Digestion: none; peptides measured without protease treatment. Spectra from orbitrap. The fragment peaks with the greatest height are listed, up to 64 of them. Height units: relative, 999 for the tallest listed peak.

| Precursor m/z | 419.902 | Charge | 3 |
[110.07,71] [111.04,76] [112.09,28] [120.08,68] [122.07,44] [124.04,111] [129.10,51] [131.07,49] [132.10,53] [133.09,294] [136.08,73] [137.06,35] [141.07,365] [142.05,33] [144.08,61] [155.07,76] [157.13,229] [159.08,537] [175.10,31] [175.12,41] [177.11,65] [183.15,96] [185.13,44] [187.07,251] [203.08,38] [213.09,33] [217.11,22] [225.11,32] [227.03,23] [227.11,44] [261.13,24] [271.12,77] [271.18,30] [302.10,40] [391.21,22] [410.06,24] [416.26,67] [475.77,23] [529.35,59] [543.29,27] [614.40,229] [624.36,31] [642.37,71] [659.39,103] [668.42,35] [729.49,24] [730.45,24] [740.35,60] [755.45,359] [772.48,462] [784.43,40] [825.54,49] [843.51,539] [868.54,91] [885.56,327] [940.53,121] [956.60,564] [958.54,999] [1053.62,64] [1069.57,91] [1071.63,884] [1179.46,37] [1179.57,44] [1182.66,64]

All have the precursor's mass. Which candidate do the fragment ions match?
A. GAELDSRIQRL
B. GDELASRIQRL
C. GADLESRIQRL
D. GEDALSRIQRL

Best fit: D
Ion matches (b and y): 4 for A, 7 for B, 4 for C and 9 for D.

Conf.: 99%
Annotation: 112.09: immonium R-NH3; 132.10: y1; 157.13: int. AL-CO; 159.08: a2; 185.13: int. AL; 187.07: b2; 271.18: y2-NH3; 302.10: b3; 416.26: y3; 529.35: y4; 668.42: y5-NH3; 755.45: y6-NH3; 772.48: y6; 868.54: y7-NH3; 885.56: y7; 956.60: y8; 1053.62: y9-H2O; 1071.63: y9; 1182.66: y10-H2O